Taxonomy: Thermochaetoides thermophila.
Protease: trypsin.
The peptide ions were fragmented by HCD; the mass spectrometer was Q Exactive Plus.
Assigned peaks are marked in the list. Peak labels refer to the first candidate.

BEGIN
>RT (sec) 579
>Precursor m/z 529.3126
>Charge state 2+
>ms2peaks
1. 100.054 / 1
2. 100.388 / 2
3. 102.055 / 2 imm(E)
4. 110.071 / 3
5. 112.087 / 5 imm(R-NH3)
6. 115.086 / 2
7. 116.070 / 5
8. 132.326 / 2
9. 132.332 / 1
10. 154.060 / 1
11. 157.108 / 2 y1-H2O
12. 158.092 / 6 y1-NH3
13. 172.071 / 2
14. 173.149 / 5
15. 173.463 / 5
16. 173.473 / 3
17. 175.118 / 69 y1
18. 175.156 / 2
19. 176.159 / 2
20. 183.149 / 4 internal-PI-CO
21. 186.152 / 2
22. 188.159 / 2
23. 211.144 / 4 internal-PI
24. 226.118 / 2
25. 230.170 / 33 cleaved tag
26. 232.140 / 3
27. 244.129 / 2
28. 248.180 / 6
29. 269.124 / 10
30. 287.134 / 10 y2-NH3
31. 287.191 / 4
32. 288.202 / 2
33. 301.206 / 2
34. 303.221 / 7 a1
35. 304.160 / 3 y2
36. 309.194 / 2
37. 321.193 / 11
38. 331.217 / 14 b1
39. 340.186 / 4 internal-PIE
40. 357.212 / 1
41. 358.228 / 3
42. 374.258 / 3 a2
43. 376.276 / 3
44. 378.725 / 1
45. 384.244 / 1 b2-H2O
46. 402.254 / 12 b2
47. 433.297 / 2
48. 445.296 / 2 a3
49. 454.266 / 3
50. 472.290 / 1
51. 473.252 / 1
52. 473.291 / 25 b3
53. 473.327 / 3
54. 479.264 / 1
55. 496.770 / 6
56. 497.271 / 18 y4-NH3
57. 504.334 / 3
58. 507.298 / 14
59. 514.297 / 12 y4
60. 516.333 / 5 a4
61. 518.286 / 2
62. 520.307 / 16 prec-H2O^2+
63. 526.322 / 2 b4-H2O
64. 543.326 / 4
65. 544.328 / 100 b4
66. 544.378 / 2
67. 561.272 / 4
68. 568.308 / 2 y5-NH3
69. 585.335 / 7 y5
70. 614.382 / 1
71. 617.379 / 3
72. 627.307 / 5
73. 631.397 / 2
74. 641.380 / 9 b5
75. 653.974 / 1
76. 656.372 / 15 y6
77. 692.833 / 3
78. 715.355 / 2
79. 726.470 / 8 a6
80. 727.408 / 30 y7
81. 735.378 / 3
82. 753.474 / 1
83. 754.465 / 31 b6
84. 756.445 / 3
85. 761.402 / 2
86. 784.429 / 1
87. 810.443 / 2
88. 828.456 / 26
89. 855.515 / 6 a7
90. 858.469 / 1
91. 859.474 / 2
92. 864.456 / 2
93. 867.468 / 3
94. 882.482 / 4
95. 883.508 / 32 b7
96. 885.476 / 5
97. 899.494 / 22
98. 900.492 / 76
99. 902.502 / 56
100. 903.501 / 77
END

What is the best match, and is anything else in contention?
[TMT6plex]-TAAAPIER, 99%

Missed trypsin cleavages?
It has none.

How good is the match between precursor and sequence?
Error in ppm: -2.3 (calculated m/z 529.3138).